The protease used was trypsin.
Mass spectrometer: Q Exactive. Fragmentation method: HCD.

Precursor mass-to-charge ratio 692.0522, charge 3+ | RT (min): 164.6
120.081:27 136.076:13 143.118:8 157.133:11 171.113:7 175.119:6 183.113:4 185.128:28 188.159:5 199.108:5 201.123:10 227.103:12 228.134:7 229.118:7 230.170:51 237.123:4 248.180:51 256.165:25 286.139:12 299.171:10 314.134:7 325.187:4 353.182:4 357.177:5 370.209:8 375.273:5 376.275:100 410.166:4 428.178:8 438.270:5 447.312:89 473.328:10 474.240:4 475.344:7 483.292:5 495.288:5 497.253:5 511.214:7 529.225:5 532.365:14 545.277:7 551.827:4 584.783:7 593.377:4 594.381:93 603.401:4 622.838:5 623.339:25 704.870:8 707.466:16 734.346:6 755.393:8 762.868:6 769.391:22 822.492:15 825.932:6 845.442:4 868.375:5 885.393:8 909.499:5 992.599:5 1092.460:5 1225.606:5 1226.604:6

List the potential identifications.
LAALNPESNTAGLDIFAK[TMT6plex]
P(correct): 0.98
Alternative assignments: none in contention

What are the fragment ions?
y1 376.275, y2 447.312, y3 594.381, y4 707.466, y5 822.492, y7 992.599, b2 185.128, b3 256.165, b5 483.292, a2 157.133, GL-28 internal 143.118, GL internal 171.113, PE-28 internal 199.108, LD-28 internal 201.123, PE internal 227.103, LN internal 228.134, LD internal 229.118, GLD internal 286.139, ALN internal 299.171, PES internal 314.134, LNP internal 325.187, AGLD internal 357.177, AALN internal 370.209, NPES internal 428.178, PESNT internal 529.225, imm. F 120.081, cleaved tag 230.170

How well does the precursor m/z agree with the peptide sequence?
The m/z should be 692.0509 in theory, so the error is +1.9 ppm.

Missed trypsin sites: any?
None present.